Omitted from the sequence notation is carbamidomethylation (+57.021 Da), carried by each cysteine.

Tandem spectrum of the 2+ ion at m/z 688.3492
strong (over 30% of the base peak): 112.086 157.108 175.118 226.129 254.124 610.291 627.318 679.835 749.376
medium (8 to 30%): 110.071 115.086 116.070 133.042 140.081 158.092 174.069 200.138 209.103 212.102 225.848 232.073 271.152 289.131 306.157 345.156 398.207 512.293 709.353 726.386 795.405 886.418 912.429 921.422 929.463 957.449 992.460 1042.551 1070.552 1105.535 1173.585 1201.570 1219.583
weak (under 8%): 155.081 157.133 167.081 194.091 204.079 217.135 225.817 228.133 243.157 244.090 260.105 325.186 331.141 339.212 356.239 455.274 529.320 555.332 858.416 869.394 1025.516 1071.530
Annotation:
* 175.118 = y1
* 306.157 = y2
* 749.376 = y6
* 921.422 = y8
* 992.460 = y9
* 1105.535 = y10
* 1219.583 = y11
* 610.291 = y11 2+
* 271.152 = b2
* 455.274 = b4
* 512.293 = b5
* 627.318 = b6
* 726.386 = b7
* 886.418 = b8
* 957.449 = b9
* 1070.552 = b10
* 1201.570 = b11
* 157.108 = y1-H2O
* 158.092 = y1-NH3
* 289.131 = y2-NH3
* 254.124 = b2-NH3
* 709.353 = b7-NH3
* 869.394 = b8-NH3
* 243.157 = a2
* 356.239 = a3
* 858.416 = a8
* 929.463 = a9
* 1173.585 = a11
* 679.835 = precursor-NH3 2+
* 200.138 = NL-CO internal
* 204.079 = CA-CO internal
* 228.133 = NL internal
* 232.073 = CA internal
* 244.090 = AGD internal
* 260.105 = VC internal
* 331.141 = VCA internal
* 345.156 = CAI internal
* 112.086 = imm R-NH3
* 133.042 = imm C(cam)
Putative peptide: RNLAGDVCAIMR (confidence 0.99)
Modifications: only the fixed ones
Theoretical neutral mass: 1374.6860 Da
Precursor mass error: -1.6 ppm
Protein: SWI/SNF complex subunit SMARCC2 (SMARCC2, Q8TAQ2)
Position in protein: 488-499
Organism: Homo sapiens
Neutral mass: 1374.684 Da
Order not shown by the fragments: none

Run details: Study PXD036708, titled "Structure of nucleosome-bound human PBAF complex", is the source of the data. Material from Homo sapiens was analysed. PBAF (expressed in Expi293F cells) mixed 1:1 with acetylated nucleosome plus ADP-BeF3, cross-linked with DSS, acetone precipitated, reduced, alkylated, trypsin digested, C18 desalted; EASY-nLC, Q Exactive DDA, pLink2 analysis. Conditions of this sample: strain: Expi293F; material: purified recombinant PBAF complex bound to acetylated nucleosome; treatment: DSS cross-linking with ADP-BeF3. For digestion, trypsin was used. Note that the data were acquired on Q Exactive with HCD fragmentation.